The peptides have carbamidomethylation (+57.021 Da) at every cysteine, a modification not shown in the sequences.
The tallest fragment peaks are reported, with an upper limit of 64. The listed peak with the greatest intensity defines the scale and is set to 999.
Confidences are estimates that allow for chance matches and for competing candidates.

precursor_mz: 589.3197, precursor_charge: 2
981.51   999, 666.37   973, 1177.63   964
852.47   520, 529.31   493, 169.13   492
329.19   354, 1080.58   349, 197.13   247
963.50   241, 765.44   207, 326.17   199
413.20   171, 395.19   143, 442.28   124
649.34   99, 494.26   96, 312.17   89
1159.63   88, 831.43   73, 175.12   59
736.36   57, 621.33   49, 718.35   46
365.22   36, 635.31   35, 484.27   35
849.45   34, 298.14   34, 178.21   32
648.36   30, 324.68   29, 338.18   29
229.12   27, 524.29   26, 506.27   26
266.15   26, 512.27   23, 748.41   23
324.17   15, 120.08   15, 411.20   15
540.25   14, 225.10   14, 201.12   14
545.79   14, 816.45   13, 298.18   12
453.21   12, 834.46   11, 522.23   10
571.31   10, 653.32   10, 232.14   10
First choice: PVESVHSIPGR
Est. probability: 99%
Not ruled out: nothing close
PTMs: none
Monoisotopic mass: 1176.6251 Da
Precursor error: -0.2 ppm
Bonds covered: 10 of 10
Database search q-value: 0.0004
Observed mass: 1176.625 Da
Specificity: one end was not made by the enzyme
Order taken from the database: none
Peak assignments:
175.12 y1
232.14 y2
329.19 y3
442.28 y4
529.31 y5
666.37 y6
765.44 y7
852.47 y8
981.51 y9
1080.58 y10
197.13 b2
326.17 b3
413.20 b4
512.27 b5
649.34 b6
736.36 b7
849.45 b8
312.17 y3-NH3
648.36 y6-H2O
324.68 y6-H2O++
748.41 y7-NH3
834.46 y8-H2O
963.50 y9-H2O
395.19 b4-H2O
494.26 b5-H2O
718.35 b7-H2O
831.43 b8-H2O
169.13 a2
298.18 a3
484.27 a5
1177.63 prec
201.12 internal-SI
225.10 internal-HS
229.12 internal-VE
324.17 internal-SVH
338.18 internal-HSI
411.20 internal-SVHS
453.21 internal-ESVH

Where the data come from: The study's record names Spodoptera frugiperda and Trichoplusia ni. Protein cleavage by trypsin. These are deconvoluted peaks, so an ion of higher charge, the precursor included, can appear at its 1+ m/z.